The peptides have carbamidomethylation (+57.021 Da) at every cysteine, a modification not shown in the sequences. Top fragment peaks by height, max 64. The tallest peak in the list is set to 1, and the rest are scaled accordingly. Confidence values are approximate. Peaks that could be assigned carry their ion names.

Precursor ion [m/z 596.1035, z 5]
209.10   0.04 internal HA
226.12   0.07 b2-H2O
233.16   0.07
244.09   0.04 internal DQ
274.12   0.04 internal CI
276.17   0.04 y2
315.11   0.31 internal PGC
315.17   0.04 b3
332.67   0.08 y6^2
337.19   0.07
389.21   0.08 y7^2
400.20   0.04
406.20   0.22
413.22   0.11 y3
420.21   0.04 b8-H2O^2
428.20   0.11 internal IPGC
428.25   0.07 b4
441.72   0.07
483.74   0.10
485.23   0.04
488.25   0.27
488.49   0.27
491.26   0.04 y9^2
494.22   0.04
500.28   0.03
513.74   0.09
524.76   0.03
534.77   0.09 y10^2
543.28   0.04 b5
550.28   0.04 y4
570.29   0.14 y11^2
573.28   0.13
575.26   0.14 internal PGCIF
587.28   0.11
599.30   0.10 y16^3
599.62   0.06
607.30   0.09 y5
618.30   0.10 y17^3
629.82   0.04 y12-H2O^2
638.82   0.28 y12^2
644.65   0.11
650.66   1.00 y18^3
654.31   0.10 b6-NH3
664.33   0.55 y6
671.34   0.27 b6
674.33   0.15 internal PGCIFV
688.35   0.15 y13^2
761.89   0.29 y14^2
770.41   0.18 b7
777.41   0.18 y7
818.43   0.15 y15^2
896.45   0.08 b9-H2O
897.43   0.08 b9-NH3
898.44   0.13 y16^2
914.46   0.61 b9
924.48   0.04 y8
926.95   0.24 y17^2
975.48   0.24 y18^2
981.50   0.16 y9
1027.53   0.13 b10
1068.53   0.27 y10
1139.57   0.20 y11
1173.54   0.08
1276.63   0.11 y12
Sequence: DKALDQVSGIPGCIFVHASGFIGGHHTR
Probability correct: 99%
Chemical formula: C131H202N40O38S
Precursor error: -0.4 ppm
Cleavages seen: 23 of 27
Protein match: MYG1 exonuclease (Myg1, Q9JK81)
Order taken from the database: D1-A3, S8-G9, T27-R28

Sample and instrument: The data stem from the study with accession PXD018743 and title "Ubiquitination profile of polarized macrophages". The sample was prepared from Mus musculus. Sample conditions: material: macrophages; treatment: interleukin-4; extract: K-ε-GG ubiquitin remnant peptide enrichment. enzyme=trypsin. Setup: Q Exactive, HCD.